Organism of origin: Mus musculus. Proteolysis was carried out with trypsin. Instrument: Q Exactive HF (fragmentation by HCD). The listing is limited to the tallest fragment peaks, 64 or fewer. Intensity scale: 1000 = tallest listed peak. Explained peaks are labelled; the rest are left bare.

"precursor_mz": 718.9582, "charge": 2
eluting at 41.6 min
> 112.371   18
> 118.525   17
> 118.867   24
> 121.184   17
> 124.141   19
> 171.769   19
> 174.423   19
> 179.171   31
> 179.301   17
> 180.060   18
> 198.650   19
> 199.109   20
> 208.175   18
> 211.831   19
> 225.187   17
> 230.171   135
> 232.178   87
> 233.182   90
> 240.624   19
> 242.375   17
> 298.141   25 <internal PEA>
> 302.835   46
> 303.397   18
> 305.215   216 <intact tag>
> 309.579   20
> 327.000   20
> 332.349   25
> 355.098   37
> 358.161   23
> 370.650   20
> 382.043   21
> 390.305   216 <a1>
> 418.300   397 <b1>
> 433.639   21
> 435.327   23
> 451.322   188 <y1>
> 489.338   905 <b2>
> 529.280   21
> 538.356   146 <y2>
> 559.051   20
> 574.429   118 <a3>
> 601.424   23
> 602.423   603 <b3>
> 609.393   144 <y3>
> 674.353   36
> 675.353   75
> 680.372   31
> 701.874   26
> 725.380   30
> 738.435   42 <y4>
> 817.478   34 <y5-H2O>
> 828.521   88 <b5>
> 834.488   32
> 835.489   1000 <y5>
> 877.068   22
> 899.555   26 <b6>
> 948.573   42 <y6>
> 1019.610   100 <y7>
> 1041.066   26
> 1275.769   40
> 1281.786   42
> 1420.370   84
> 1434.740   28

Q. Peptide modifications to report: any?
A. Yes, record a TMTpro tag on the N-terminus and a TMTpro tag on K8.

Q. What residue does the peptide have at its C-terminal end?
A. It is lysine (K).

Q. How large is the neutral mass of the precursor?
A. 1435.902 Da. Working: subtract the proton mass 1.00728 from the m/z, then multiply by 2.

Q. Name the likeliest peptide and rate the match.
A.
  (tmtpro)-IAIPEASK(tmtpro) (confidence 99%)